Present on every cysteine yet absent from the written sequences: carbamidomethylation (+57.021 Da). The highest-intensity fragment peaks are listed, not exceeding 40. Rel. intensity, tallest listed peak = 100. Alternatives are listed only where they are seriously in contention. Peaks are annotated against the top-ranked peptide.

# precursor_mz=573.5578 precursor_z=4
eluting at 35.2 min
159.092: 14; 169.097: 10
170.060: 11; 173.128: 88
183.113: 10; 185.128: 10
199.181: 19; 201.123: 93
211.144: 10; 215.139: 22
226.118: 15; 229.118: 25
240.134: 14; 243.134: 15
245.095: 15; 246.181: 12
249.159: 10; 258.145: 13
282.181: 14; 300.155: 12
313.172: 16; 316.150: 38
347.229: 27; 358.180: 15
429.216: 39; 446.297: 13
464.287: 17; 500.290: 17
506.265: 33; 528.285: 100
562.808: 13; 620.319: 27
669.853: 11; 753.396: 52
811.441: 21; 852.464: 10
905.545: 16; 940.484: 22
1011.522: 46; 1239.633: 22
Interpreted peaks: 246.181 y2 | 347.229 y3 | 446.297 y4 | 811.441 y7 | 940.484 y8 | 1011.522 y9 | 506.265 y9++ | 562.808 y10++ | 1239.633 y11 | 620.319 y11++ | 669.853 y12++ | 245.095 b2 | 358.180 b3 | 429.216 b4 | 528.285 b5 | 753.396 b8 | 852.464 b9 | 215.139 y4-NH3++ | 464.287 b5-CH4SO | 500.290 a5 | 169.097 internal-PA | 173.128 internal-VT-CO | 183.113 internal-VT-H2O | 185.128 internal-IA | 201.123 internal-VT | 211.144 internal-PI | 226.118 internal-PAG | 229.118 internal-DI | 240.134 internal-GVT-H2O | 258.145 internal-GVT | 282.181 internal-PIA | 300.155 internal-DIA | 316.150 internal-TVD
Plausible peptides:
* M(ox)PIAVPAGVTVDIAENNHVTVK, high
Mods: oxidation on M1; Molecular formula: C100H167N27O32S; Monoisotopic mass: 2290.1991 Da; Share of listed intensity explained: 90%; Source protein: Large ribosomal subunit protein uL6 (rplF, A0AAQ2UDQ9); Neutral mass: 2290.202 Da

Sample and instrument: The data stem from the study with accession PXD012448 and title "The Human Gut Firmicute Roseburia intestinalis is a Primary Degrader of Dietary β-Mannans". The specimen is from Roseburia intestinalis L1-82. The sample: strain: L1-82; genome: PRJNA30005; medium: YCFA with 0.5% acetylated galactoglucomannan; time: mid-exponential phase. Digest: trypsin. Instrument: Q Exactive, HCD.